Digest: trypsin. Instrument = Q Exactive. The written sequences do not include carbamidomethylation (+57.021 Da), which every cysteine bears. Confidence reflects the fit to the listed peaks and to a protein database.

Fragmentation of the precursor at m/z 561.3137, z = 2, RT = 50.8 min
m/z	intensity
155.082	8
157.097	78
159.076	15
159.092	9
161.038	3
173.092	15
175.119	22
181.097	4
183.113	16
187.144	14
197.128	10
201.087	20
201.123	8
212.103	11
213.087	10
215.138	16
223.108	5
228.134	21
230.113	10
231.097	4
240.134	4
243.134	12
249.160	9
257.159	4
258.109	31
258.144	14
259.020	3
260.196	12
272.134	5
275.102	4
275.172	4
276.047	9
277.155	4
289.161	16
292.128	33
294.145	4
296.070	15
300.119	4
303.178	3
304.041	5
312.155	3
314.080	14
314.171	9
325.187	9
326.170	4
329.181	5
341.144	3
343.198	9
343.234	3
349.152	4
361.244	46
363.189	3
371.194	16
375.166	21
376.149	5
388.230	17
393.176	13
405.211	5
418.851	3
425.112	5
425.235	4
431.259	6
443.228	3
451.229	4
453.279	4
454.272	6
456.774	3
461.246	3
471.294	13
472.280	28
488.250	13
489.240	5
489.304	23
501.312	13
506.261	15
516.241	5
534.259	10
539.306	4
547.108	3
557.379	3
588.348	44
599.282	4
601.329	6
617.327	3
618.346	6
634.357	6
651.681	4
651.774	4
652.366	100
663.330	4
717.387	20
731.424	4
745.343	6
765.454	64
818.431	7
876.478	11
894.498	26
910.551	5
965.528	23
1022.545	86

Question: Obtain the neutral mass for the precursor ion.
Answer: Taking the proton mass 1.00728 off the m/z and then multiplying by 2 gives 1120.613 Da.

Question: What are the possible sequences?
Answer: VGAELYQTLK
Reliability: 99%

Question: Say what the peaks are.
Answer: 157.097 b2, 173.092 int AE-28, 187.144 int TL-28, 197.128 int TL-18, 201.087 int AE, 212.103 int QT-18, 215.138 int TL, 228.134 b3, 230.113 int QT, 243.134 int EL, 249.160 int LY-28, 258.109 int GAE, 260.196 y2, 277.155 int LY, 292.128 int YQ, 314.171 int AEL, 325.187 int QTL-18, 343.198 int QTL, 343.234 y3-18, 361.244 y3, 371.194 int GAEL, 375.166 int YQT-18, 393.176 int YQT, 405.211 int LYQ, 471.294 y4-18, 472.280 y4-17, 489.304 y4, 506.261 int LYQT, 534.259 int ELYQ, 634.357 y5-18, 652.366 y5, 765.454 y6, 876.478 y7-18, 894.498 y7, 965.528 y8, 1022.545 y9

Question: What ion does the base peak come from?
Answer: m/z 652.366, ion y5, the last 5 residues (YQTLK), charge 1+.

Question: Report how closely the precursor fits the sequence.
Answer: Error in ppm: 0.0 (calculated m/z 561.3137).

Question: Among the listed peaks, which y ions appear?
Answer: y2, y3, y4, y5, y6, y7, y8 and y9.